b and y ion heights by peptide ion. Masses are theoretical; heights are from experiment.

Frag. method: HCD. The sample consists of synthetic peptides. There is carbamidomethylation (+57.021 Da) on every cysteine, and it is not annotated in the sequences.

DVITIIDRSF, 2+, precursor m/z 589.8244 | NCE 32
166.09 [4] y1
215.10 [47] b2
253.12 [2] y2
328.19 [12] b3
375.71 [1] y6++
409.22 [14] y3
426.23 [1] y7++
429.23 [12] b4
524.25 [17] y4
542.32 [1] b5
637.33 [68] y5
750.41 [51] y6
851.46 [100] y7
926.53 [3] b8
964.55 [27] y8
1013.56 [1] b9

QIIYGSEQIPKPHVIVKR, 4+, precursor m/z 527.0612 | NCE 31
175.12 [13] y1
242.15 [16] b2
303.21 [2] y2
307.72 [9] y5++
355.23 [5] b3
358.57 [6] y9+++
376.25 [4] y6++
402.28 [12] y3
424.78 [35] y7++
481.96 [4] y12+++
488.82 [6] y8++
510.98 [8] y13+++
515.37 [19] y4
518.30 [6] b4
529.98 [38] y14+++
537.35 [100] y9++
584.34 [61] y15+++
593.89 [20] y10++
614.43 [10] y5
622.03 [11] y16+++
657.92 [13] y11++
677.87 [5] b12++
722.44 [8] y12++
765.96 [9] y13++
791.39 [5] b7
794.47 [41] y14++
848.55 [22] y7
876.00 [17] y15++
1073.69 [8] y9

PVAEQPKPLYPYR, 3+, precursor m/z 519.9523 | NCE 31
175.12 [10] y1
197.13 [22] b2
268.17 [11] b3
338.18 [2] y2
375.71 [3] b7++
397.21 [10] b4
404.72 [18] y6++
435.24 [17] y3
517.30 [10] y8++
525.27 [22] b5
562.31 [2] b10++
581.32 [3] y9++
598.30 [14] y4
622.32 [5] b6
645.85 [7] y10++
681.36 [100] y11++
711.38 [7] y5
730.90 [51] y12++
750.41 [4] b7
808.44 [85] y6
936.53 [3] y7
1033.58 [16] y8

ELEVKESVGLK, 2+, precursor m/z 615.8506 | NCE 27
147.11 [30] y1
243.13 [38] b2
260.20 [9] y2
317.22 [23] y3
372.18 [47] b3
380.73 [4] y7++
416.29 [8] y4
430.27 [25] y8++
471.24 [9] b4
494.79 [51] y9++
503.32 [20] y5
551.33 [54] y10++
632.36 [50] y6
728.38 [6] b6
760.46 [100] y7
859.52 [74] y8
971.50 [10] b9
988.57 [78] y9
1084.59 [16] b10

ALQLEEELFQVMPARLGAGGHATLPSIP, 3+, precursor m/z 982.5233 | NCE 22
116.07 [100] y1
229.15 [5] y2
313.19 [19] b3
413.24 [28] y4
426.27 [7] b4
555.31 [7] b5
757.93 [35] y16++
823.45 [21] y17++
926.48 [16] b8
937.01 [14] y19++
1010.54 [8] y20++
1073.55 [6] b9
1196.13 [15] y23++
1260.65 [8] y24++
1267.17 [48] b24++
1300.68 [13] b11
1317.19 [8] y25++
1359.21 [25] b26++
1415.75 [74] b27++
1431.72 [6] b12